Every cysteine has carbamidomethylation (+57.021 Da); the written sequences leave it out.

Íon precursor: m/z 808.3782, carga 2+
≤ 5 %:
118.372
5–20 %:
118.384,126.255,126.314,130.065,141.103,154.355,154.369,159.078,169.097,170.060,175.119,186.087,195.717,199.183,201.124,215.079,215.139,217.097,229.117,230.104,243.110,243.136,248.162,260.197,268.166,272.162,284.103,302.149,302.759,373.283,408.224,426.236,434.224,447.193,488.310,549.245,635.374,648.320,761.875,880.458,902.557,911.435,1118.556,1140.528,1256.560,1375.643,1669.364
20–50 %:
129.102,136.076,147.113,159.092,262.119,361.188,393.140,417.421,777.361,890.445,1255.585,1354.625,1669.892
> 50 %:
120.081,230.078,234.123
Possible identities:
- NFVDMENMFDLLK	99%
Modified residues: none
Intensity explained: 40%
Backbone bonds with an ion: 9 of 12
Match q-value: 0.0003
Source protein: ATP-binding cassette sub-family B member 6 (Hmt-1, Q9VF20)
Taxon: Drosophila melanogaster
Neutral mass: 1614.742 Da
Order not fixed by the main ion series: N1-F2, M5-E6, N7-M8
Marked peaks: 147.113 = y(1)+; 260.197 = y(2)+; 373.283 = y(3)+; 488.310 = y(4)+; 635.374 = y(5)+; 880.458 = y(7)+; 1140.528 = y(9)+; 1255.585 = y(10)+; 1354.625 = y(11)+; 262.119 = b(2)+; 361.188 = b(3)+; 129.102 = y(1)-H2O+; 234.123 = a(2)+; 120.081 = imm. F

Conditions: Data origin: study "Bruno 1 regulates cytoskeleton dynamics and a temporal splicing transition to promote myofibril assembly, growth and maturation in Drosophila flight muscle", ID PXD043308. The biological source of the sample is Drosophila melanogaster. Digestion protease: trypsin. Tandem mass spectra were obtained on Q Exactive HF by means of HCD fragmentation.